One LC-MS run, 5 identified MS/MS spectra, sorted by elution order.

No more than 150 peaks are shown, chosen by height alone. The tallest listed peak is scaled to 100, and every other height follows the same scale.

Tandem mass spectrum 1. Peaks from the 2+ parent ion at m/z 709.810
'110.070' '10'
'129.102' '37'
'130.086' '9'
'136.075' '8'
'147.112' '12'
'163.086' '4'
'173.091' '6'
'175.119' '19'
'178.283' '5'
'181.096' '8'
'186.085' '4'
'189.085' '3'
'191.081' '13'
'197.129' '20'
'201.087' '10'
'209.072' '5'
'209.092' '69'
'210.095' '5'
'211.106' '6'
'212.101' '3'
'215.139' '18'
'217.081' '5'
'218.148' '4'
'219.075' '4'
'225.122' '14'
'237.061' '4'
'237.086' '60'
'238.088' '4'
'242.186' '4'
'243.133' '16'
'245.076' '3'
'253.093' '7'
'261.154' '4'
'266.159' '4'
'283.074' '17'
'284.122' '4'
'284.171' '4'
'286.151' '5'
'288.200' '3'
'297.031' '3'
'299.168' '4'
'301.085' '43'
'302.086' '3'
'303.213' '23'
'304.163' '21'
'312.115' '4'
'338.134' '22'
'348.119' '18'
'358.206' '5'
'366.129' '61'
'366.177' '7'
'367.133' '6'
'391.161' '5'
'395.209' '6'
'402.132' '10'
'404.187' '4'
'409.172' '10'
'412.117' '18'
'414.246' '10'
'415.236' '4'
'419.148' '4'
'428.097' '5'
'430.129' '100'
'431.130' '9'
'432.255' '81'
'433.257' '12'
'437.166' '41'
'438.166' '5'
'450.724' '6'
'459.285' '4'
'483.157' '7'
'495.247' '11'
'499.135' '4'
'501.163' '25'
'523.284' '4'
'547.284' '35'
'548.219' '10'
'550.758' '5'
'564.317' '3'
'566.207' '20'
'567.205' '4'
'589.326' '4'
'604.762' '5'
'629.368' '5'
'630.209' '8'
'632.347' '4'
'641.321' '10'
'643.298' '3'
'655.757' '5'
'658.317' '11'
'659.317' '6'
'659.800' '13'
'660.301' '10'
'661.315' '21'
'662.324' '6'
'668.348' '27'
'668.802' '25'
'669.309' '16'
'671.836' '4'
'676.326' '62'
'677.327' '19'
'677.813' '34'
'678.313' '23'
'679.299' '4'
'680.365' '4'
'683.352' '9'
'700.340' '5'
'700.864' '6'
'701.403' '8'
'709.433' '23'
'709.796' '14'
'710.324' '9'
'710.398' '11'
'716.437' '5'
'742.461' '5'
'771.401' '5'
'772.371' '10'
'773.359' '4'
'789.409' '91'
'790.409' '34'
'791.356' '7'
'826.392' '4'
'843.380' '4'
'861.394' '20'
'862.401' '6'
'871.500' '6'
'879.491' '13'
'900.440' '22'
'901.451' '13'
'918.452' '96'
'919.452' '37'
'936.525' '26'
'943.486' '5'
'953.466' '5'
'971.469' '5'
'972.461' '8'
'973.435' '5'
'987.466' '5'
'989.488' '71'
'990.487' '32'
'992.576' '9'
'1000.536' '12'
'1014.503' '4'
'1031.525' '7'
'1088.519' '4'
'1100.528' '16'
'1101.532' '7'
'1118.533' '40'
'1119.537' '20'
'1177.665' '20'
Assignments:
* 175.119 = y1 +R
* 304.163 = y2 +E
* 661.315 = y5 +QQT
* 789.409 = y6 +K
* 395.209 = y6²⁺
* 918.452 = y7 +E
* 501.163 = b4
* 630.209 = b5 +E
* 286.151 = y2-H2O
* 643.298 = y5-H2O
* 771.401 = y6-H2O
* 900.440 = y7-H2O
* 450.724 = y7-H2O²⁺
* 483.157 = b4-H2O
* 662.324 = y5 iso1
* 790.409 = y6 iso1
* 901.451 = y7-H2O iso1
* 919.452 = y7 iso1
First choice: (pyro)-QMEEEKQQTER
Confidence: 90%
Alternative assignments: none in contention
Cleavages seen: 5 of 10

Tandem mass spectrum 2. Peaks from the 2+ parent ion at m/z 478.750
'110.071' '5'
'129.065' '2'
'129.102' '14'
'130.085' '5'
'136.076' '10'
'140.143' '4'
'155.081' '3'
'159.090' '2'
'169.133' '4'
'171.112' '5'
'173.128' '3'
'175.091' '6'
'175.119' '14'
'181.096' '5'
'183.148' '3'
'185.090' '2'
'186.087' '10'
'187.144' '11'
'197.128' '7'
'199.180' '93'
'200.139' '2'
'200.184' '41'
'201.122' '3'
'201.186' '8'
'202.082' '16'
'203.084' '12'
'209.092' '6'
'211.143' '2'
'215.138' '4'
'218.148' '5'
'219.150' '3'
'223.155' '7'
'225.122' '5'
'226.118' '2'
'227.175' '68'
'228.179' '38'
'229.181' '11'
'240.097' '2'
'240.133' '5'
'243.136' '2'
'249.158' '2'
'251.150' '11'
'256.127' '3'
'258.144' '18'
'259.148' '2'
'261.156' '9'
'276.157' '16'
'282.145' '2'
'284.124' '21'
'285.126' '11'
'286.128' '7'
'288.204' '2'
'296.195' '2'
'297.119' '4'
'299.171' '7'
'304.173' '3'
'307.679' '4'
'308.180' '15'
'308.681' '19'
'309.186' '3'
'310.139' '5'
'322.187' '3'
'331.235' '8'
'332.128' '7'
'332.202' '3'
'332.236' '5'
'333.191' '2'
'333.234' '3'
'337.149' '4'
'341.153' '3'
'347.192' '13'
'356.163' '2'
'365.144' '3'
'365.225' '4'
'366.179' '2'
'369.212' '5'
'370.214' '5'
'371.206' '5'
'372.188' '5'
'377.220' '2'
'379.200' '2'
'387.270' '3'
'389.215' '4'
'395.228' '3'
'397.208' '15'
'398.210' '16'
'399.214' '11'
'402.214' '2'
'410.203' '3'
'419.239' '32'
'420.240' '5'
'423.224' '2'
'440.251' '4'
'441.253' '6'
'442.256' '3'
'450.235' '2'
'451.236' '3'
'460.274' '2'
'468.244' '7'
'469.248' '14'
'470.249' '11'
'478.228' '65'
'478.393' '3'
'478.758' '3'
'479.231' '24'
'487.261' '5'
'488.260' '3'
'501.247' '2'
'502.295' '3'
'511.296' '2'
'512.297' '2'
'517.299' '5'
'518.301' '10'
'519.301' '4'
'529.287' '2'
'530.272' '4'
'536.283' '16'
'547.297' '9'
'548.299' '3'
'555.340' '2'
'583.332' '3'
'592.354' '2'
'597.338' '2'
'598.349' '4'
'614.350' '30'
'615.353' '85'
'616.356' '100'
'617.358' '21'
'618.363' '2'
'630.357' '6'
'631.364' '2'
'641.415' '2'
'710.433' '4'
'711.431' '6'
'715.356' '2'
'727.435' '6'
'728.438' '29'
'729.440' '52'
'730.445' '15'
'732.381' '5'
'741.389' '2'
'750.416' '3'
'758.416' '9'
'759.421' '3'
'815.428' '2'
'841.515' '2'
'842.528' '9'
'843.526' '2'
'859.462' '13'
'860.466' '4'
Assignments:
* 175.119 = y1 +R
* 322.187 = y2 +F
* 419.239 = y3 +P
* 547.297 = y4 +Q
* 732.381 = y6 +GQ
* 225.122 = b2 +(pyro)-QL
* 282.145 = b3 +G
* 410.203 = b4 +Q
* 304.173 = y2-H2O
* 402.214 = y3-NH3
* 529.287 = y4-H2O
* 530.272 = y4-NH3
* 715.356 = y6-NH3
* 197.128 = a2
* 420.240 = y3 iso1
* 548.299 = y4 iso1
First choice: (pyro)-QLGQQPFR
Confidence: 90%
Alternative assignments: none in contention
Cleavages seen: 6 of 7

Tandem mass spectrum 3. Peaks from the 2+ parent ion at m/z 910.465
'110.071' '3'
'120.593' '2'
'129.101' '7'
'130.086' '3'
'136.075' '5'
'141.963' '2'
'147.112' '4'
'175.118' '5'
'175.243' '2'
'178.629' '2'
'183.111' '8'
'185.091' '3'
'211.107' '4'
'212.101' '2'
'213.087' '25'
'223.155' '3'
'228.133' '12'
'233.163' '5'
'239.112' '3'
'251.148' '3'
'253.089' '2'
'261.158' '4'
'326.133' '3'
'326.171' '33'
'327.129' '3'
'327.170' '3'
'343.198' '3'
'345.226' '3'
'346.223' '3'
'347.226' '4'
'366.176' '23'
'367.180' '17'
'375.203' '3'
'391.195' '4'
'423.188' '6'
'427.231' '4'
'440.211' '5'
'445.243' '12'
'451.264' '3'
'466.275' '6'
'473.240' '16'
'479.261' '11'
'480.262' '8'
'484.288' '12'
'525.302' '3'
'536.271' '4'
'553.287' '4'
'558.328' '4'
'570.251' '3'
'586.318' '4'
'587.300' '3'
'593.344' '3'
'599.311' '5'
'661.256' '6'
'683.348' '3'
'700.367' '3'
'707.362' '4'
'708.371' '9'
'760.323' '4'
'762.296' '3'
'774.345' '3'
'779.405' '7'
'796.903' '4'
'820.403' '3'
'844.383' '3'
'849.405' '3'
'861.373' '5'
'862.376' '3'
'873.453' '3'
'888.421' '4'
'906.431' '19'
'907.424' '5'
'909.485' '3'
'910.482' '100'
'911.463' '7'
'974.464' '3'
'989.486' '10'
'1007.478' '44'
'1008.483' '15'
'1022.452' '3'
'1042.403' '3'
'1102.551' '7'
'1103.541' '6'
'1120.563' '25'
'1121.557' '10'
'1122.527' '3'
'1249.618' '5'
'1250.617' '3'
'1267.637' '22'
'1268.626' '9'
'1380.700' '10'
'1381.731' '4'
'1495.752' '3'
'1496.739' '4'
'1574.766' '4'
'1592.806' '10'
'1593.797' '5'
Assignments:
* 147.112 = y1 +K
* 347.226 = y3 +TV
* 484.288 = y4 +H
* 599.311 = y5 +D
* 849.405 = y7 +SY
* 906.431 = y8 +G
* 1007.478 = y9 +T
* 1120.563 = y10 +I
* 1267.637 = y11 +F
* 1380.700 = y12 +L
* 1495.752 = y13 +D
* 1592.806 = y14 +P
* 796.903 = y14²⁺
* 228.133 = b2 +LN
* 440.211 = b4 +PD
* 553.287 = b5 +L
* 700.367 = b6 +F
* 1574.766 = b14
* 129.101 = y1-H2O
* 130.086 = y1-NH3
* 466.275 = y4-H2O
* 888.421 = y8-H2O
* 989.486 = y9-H2O
* 1102.551 = y10-H2O
* 1249.618 = y11-H2O
* 211.107 = b2-NH3
* 423.188 = b4-NH3
* 536.271 = b5-NH3
* 683.348 = b6-NH3
* 525.302 = a5
* 185.091 = internal PD-CO
* 212.101 = internal NP
* 213.087 = internal PD
* 233.163 = internal LF-CO
* 239.112 = internal HT
* 261.158 = internal LF
* 326.171 = internal PDL
* 327.129 = internal NPD
* 473.240 = internal PDLF
* 110.071 = H immonium
* 136.075 = Y immonium
* 1008.483 = y9 iso1
* 1121.557 = y10 iso1
* 1250.617 = y11-H2O iso1
* 1593.797 = y14 iso1
First choice: LNPDLFITGSYDHTVK
Confidence: 99%
Alternative assignments: none in contention
Cleavages seen: 13 of 15

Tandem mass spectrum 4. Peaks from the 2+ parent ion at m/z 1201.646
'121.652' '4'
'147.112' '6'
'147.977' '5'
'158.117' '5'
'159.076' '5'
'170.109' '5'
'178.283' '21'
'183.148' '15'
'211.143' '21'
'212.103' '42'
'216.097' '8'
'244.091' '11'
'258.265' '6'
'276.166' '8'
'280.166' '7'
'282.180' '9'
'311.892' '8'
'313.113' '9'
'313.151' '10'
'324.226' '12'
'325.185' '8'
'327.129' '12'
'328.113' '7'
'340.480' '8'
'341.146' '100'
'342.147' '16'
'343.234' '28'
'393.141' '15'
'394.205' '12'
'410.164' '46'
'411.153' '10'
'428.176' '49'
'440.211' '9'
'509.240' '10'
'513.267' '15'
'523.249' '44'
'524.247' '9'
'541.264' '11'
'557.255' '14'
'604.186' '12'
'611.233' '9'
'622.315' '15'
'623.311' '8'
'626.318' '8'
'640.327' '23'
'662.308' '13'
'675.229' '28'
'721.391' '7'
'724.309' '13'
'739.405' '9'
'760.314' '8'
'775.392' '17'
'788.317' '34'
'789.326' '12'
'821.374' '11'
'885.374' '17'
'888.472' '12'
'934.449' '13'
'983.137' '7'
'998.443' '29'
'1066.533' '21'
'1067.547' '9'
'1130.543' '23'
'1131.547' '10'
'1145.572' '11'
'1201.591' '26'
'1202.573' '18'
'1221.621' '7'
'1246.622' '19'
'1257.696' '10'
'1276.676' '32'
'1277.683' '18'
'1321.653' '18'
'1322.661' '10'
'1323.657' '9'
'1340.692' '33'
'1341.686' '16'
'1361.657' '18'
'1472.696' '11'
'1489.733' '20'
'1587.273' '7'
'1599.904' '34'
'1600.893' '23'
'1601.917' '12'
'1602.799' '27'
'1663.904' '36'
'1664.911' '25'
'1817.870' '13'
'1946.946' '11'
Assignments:
* 147.112 = y1 +K
* 343.234 = y3 +PV
* 1130.543 = y10
* 622.315 = y11²⁺ +I
* 1340.692 = y12 +P
* 1663.904 = y15 +PII
* 626.318 = b6
* 739.405 = b7 +I
* 1276.676 = y12-CH4SO
* 1599.904 = y15-CH4SO
* 721.391 = b7-H2O
* 1131.547 = y10 iso1
* 1277.683 = y12-CH4SO iso1
* 1341.686 = y12 iso1
* 1664.911 = y15 iso1
First choice: VVPNESIPIIPIPDDM(ox)EAIPVK
Confidence: 90%
Alternative assignments: none in contention
Cleavages seen: 7 of 21

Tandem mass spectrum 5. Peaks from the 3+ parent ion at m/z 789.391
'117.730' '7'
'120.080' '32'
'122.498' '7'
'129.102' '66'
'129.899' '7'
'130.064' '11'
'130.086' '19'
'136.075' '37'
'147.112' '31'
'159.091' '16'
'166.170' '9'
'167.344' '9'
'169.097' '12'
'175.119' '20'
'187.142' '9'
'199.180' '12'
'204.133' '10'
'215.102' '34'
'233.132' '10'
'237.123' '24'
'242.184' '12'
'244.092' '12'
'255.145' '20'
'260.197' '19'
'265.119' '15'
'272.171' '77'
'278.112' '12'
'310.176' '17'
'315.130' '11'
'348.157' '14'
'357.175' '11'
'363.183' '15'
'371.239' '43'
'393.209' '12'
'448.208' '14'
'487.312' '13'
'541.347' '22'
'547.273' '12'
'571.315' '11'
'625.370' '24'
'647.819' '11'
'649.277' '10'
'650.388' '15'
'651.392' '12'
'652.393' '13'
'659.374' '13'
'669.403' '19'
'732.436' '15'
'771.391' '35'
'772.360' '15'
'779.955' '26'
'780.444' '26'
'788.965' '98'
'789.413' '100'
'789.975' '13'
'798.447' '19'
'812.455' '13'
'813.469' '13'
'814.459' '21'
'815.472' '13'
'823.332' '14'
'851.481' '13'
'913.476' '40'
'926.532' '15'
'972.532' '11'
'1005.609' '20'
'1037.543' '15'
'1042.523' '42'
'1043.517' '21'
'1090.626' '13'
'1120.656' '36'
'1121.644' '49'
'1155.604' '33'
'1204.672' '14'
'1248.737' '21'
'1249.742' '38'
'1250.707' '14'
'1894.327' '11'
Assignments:
* 175.119 = y1 +R
* 272.171 = y2 +P
* 371.239 = y3 +V
* 541.347 = y5 +GI
* 669.403 = y6 +Q
* 798.447 = y7 +E
* 913.476 = y8 +D
* 1042.523 = y9 +E
* 1155.604 = y10 +L
* 265.119 = b2 +TY
* 255.145 = y2-NH3
* 780.444 = y7-H2O
* 348.157 = b3-H2O
* 823.332 = b8-H2O
* 237.123 = a2
* 315.130 = internal EQG
* 136.075 = Y immonium
* 1043.517 = y9 iso1
First choice: TYTMGEASVASLLEDEQGIVPR
Confidence: 90%
Alternative assignments: none in contention
Cleavages seen: 10 of 21

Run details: Digestion of the proteins employed trypsin. Acquisition details: instrument Orbitrap Fusion Lumos, fragmentation HCD.